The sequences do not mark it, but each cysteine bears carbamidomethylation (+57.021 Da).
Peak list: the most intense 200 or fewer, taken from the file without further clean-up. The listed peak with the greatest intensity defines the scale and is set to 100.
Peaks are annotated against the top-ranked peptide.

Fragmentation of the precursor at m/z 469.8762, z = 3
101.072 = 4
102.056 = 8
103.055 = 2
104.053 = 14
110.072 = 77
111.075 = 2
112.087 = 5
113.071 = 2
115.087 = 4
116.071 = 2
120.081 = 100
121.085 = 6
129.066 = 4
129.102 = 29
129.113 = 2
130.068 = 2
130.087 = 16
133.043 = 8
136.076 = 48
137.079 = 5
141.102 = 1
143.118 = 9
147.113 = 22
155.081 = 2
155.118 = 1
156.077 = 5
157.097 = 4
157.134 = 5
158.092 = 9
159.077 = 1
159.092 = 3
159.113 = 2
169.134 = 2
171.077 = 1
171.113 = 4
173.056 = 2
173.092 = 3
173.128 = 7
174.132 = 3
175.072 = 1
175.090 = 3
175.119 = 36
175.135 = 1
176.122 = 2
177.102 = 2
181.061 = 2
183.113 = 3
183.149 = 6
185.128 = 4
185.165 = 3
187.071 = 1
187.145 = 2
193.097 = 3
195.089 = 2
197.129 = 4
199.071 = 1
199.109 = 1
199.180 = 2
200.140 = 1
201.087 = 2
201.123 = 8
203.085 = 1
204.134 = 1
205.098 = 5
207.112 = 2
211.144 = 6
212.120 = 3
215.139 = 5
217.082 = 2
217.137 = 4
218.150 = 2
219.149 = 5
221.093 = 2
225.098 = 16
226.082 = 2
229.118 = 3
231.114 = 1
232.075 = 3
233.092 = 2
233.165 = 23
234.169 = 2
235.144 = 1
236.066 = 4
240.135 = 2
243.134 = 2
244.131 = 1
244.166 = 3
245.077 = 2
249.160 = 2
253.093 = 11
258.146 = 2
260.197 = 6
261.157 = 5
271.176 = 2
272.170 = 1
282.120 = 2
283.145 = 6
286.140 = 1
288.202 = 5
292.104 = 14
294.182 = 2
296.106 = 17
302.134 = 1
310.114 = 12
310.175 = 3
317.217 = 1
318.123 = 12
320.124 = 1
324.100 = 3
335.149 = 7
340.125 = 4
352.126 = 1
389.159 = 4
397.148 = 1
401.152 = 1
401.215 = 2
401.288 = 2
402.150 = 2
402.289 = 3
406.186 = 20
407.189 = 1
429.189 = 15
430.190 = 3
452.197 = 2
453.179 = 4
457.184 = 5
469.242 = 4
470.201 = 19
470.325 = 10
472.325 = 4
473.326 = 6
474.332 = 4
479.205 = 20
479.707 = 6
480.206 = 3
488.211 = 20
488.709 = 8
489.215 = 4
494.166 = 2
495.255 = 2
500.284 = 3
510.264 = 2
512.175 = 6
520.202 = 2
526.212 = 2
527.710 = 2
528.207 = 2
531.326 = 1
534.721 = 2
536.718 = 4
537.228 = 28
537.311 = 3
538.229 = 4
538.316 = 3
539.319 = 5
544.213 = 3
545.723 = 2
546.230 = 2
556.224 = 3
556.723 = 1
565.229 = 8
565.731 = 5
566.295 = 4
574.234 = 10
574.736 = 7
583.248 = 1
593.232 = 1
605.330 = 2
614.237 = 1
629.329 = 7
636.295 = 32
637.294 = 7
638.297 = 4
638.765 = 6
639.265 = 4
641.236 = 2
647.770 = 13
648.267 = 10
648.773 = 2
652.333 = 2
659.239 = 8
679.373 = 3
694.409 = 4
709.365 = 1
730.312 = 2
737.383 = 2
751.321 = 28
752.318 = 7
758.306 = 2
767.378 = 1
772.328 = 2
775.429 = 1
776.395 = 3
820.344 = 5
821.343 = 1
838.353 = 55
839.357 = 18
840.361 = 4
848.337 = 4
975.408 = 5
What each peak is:
mz,ion
104.053,Imm-M
110.072,Imm-H
111.075,Imm-H 13C
112.087,Imm-R-NH3
120.081,Imm-F
121.085,Imm-F 13C
129.113,Imm-R
133.043,Imm-C(cam)
158.092,y1-NH3
173.056,internal GD
175.090,internal MA-CO
175.119,y1
176.122,y1 13C
177.102,internal FG-CO
203.085,internal MA
205.098,internal FG
225.098,internal HS
231.114,internal VM
232.075,internal AC
233.165,a2
234.169,a2 13C
253.093,internal DH
261.157,b2
302.134,internal SDV
310.114,internal GDH
318.123,y2-NH3
320.124,internal FGD
335.149,y2
340.125,internal DHS
389.159,y3-NH3
397.148,internal GDHS
406.186,y3
407.189,y3 13C
457.184,internal FGDH
479.205,y8-H2O²⁺
479.707,y8-H2O²⁺ 13C
480.206,y8-H2O²⁺ 13C2
488.211,y8²⁺
488.709,y8²⁺ 13C
489.215,y8²⁺ 13C2
520.202,y4-NH3
536.718,y9-H2O²⁺
537.228,y4
538.229,y4 13C
545.723,y9²⁺
546.230,y9²⁺ 13C
565.229,y10-H2O²⁺
565.731,y10-H2O²⁺ 13C
574.234,y10²⁺
574.736,y10²⁺ 13C
636.295,y5
637.294,y5 13C
638.297,y5 13C2
638.765,y11-H2O²⁺
639.265,y11-H2O²⁺ 13C
647.770,y11²⁺
648.267,y11²⁺ 13C
648.773,y11²⁺ 13C2
751.321,y6
752.318,y6 13C
772.328,b7
820.344,y7-H2O
821.343,y7-H2O 13C
838.353,y7
839.357,y7 13C
840.361,y7 13C2
975.408,y8
Likeliest peptide: IFGDHSDVMACR (0.99)
Modified residues: only the fixed ones
Molecular formula: C58H90N18O19S2
Theoretical neutral mass: 1406.6071 Da
Precursor error: -0.2 ppm
Share of listed intensity explained: 58%
Cleavages seen: 11 of 11
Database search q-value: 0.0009
Observed mass: 1406.607 Da
Specificity: one end was not made by the enzyme
Order not shown by the fragments: none

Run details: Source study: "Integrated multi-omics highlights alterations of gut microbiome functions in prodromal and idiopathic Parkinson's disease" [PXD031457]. Recorded for this sample: organism: human gut metagenome; material: feces. The proteins had been digested by trypsin. The mass spectrometer was Q Exactive HF.